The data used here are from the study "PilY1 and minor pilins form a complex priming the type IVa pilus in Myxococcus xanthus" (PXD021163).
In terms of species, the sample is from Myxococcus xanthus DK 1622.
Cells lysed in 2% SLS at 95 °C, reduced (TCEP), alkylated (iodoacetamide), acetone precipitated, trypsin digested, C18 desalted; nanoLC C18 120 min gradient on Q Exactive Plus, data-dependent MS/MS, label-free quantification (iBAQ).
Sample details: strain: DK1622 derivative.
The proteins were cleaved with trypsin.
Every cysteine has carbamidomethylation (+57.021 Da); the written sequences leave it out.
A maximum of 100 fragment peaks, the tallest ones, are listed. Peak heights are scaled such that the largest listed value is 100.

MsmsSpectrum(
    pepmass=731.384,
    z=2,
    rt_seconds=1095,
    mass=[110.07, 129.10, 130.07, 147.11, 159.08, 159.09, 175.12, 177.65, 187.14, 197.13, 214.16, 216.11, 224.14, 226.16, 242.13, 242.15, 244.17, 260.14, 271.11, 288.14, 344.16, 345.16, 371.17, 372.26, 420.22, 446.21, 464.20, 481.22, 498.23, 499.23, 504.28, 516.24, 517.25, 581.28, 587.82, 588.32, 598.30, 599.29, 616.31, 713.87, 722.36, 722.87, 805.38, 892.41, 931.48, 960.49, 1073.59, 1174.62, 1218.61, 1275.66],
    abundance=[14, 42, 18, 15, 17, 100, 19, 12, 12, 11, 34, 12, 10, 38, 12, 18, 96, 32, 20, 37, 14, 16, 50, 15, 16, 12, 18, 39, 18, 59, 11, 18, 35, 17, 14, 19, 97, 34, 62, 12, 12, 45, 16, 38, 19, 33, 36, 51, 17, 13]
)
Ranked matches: {"WTTIDDETKKPK": 0.99}
Mods: none; Calculated mass: 1460.7511 Da; Share of listed intensity explained: 42%; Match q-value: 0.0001; Protein: DUF2147 domain-containing protein (MXAN_2208, Q1DA93); Location: 37-48; Precursor neutral mass: 1460.753 Da
Peak identities: y1-H2O = 129.10 | y1 = 147.11 | imm W = 159.09 | y2-H2O = 226.16 | y2 = 244.17 | a2 = 260.14 | b2 = 288.14 | b3-H2O = 371.17 | y3 = 372.26 | y10++ = 587.82 | y10++ isotope = 588.32 | b5-H2O = 599.29 | precursor-NH3++ = 722.87 | y8 = 960.49 | y9 = 1073.59